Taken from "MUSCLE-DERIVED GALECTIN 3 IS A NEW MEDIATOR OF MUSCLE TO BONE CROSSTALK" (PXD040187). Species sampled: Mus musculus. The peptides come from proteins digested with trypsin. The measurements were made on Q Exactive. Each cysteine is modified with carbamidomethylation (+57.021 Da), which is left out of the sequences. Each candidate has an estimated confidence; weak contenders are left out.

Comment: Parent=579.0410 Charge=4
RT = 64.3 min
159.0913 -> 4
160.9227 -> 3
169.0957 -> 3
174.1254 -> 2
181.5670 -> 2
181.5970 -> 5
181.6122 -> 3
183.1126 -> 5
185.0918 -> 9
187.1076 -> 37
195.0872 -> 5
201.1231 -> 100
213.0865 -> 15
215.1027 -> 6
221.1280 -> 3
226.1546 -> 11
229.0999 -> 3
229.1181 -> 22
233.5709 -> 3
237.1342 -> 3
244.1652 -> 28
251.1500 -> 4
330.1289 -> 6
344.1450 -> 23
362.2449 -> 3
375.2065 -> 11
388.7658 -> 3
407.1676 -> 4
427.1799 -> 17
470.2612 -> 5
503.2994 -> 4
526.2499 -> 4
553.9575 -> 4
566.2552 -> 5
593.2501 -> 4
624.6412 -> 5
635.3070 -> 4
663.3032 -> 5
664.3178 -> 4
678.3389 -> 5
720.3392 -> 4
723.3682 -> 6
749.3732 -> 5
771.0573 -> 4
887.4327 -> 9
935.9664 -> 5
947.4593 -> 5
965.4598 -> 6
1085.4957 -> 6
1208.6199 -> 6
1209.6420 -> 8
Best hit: DIDVPDVDVHGPDWHLKMPK - fairly confident, 90%
Modifications: none | Chemical formula: C104H157N27O31S | Calculated mass: 2312.1260 Da | Precursor error: +3.9 ppm | Matched intensity: 75% | Bond coverage: 9 of 19 | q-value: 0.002 | Precursor neutral mass: 2312.135 Da | Residues the ladder does not order: D1-I2, D6-H10, G11-D13, W14-L16, P19-K20
Matched peaks: 159.0913 = immonium W, 185.0918 = internal PD-28, 187.1076 = internal DV-28, 195.0872 = internal HG, 201.1231 = a2, 213.0865 = internal PD, 215.1027 = internal DV, 226.1546 = y2-18, 229.0999 = internal MP, 229.1181 = b2, 237.1342 = internal VH, 244.1652 = y2, 251.1500 = internal HL, 330.1289 = internal DVD, 344.1450 = b3, 375.2065 = y3, 407.1676 = internal HGPD, 427.1799 = internal DVPD, 470.2612 = y7^2+, 503.2994 = y4, 526.2499 = internal PDVDV, 887.4327 = y15^2+, 935.9664 = y16^2+, 1208.6199 = y10